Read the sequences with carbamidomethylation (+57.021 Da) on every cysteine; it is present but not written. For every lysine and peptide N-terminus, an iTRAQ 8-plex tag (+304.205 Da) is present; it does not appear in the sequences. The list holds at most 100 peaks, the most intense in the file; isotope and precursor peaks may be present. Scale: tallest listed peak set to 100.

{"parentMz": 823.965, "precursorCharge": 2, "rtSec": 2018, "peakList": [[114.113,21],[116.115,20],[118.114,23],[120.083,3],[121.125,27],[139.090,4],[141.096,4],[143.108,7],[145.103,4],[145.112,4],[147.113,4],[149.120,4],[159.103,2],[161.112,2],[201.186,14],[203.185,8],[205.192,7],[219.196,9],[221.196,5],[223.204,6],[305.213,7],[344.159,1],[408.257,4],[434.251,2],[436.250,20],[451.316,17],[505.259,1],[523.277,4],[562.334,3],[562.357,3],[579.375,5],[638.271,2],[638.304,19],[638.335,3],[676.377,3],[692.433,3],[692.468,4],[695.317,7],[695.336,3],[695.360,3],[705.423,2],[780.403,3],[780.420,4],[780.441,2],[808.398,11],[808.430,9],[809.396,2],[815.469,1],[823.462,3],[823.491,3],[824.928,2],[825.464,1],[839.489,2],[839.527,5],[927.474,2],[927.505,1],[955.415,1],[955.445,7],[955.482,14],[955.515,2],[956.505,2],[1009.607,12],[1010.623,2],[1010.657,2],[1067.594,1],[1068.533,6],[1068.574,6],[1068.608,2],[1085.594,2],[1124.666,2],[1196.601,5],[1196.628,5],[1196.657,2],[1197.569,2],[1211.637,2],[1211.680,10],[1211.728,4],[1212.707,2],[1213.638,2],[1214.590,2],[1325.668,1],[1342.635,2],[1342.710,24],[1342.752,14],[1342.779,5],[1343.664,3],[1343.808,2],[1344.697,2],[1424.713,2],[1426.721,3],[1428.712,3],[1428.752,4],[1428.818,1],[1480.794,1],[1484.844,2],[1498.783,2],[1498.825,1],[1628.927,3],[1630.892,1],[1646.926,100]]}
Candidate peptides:
- MSDGLFLQK (prob. 99%)
Modified residues: only the fixed ones | Calculated mass: 1645.9323 Da | Cleavages seen: 8 of 8 | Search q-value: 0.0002 | From protein: Isocitrate dehydrogenase [NAD] subunit, mitochondrial (IDH3A, A0ABI7Z6N7) | Position in protein: 206-214 | Species: Felis catus | Observed mass: 1645.915 Da | Stretches of unproven order: none
Fragment ions: [(451.316, "y1"), (579.375, "y2"), (692.468, "y3"), (839.527, "y4"), (1124.666, "y7"), (1211.680, "y8"), (436.250, "b1"), (523.277, "b2"), (638.304, "b3"), (695.336, "b4"), (808.430, "b5"), (955.482, "b6"), (1068.574, "b7"), (1196.628, "b8"), (562.357, "y2-NH3"), (408.257, "a1"), (780.420, "a5"), (815.469, "parent-NH3 2+"), (1646.926, "parent"), (305.213, "cleaved tag"), (114.113, "tag reporter"), (116.115, "tag reporter"), (118.114, "tag reporter")]

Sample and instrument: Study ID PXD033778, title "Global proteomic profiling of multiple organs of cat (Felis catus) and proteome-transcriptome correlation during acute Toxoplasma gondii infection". The biological material was derived from Felis catus. Cats were orally infected with Toxoplasma gondii PRU cysts or given PBS, and six organs were harvested on day 7 post-infection. iTRAQ 8-plex proteomics compared infected and control cats in each organ. The sample: time: 7 days post-infection. The enzyme used for digestion was trypsin. Acquisition instrument: TripleTOF 5600.